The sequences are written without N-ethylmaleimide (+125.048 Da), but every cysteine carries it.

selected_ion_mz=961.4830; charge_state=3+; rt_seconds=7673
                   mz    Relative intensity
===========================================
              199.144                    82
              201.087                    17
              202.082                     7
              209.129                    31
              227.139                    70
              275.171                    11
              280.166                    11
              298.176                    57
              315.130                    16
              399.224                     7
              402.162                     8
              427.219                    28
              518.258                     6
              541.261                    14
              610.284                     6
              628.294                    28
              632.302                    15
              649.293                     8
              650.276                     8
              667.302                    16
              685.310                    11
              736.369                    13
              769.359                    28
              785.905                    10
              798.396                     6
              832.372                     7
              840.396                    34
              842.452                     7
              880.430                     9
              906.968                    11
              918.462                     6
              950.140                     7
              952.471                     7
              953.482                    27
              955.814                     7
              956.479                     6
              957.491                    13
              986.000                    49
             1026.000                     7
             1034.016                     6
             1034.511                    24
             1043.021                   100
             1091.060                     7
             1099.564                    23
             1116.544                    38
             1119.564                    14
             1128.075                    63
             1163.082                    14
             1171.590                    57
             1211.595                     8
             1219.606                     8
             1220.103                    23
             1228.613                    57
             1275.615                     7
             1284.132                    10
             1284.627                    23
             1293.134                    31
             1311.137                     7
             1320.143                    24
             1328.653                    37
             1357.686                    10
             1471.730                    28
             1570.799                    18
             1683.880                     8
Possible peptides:
1) [+42.0106]-ALAENSGINGTEIVNQLYLAHNNEAGK - 85%
Modified residues: acetylation on the N-terminus
Calculated mass: 2881.4206 Da
Precursor mass error: +2.3 ppm
Backbone bonds with an ion: 21 of 26
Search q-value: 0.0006
Protein match: T-complex protein 1 subunit theta (CCT8, Q7K3J0)
Position in protein: 451-477
Species: Drosophila melanogaster
Annotation: 1043.021: y19^2+, 199.144: a2, 227.139: b2, 1128.075: y21^2+, 1228.613: y23^2+, 1171.590: y22^2+, 298.176: b3, 986.000: y18^2+, 1116.544: y10, 1328.653: y25^2+, 840.396: y8, 1293.134: y24^2+, 209.129: b2-18, 769.359: y7, 628.294: b6, 1471.730: y13, 427.219: b4, 953.482: y9, 1034.511: y19-17^2+, 1320.143: y25-17^2+, 1284.627: y24-17^2+, 1220.103: y23-17^2+, 1099.564: y20^2+, 1570.799: y14, 201.087: int(AE), 315.130: int(AEN), 667.302: b7-18, 632.302: y6, 1119.564: y21-17^2+, 541.261: b5, 1163.082: y22-17^2+, 957.491: y17^2+, 736.369: y13^2+, 280.166: b3-18, 906.968: y16^2+, 685.310: b7, 275.171: y3, 785.905: y14^2+, 1284.132: y24-18^2+, 1357.686: y12, 1683.880: y15, 402.162: int(AENS), 1219.606: y23-18^2+, 842.452: y15^2+, 399.224: a4, 1091.060: y20-17^2+, 202.082: int(NS), 955.814: precursor-17^3+, 610.284: b6-18, 1034.016: y19-18^2+, 518.258: y5, 798.396: b8

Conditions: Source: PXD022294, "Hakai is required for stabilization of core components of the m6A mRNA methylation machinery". The sample was taken from Drosophila melanogaster. Sample details: strain: S2R+; material: cells; silac mix: Hakai knockdown (heavy) vs lacZ control knockdown (light), forward. Proteins were subjected to digestion with trypsin. MS instrument: Q Exactive Plus | fragmentation: HCD.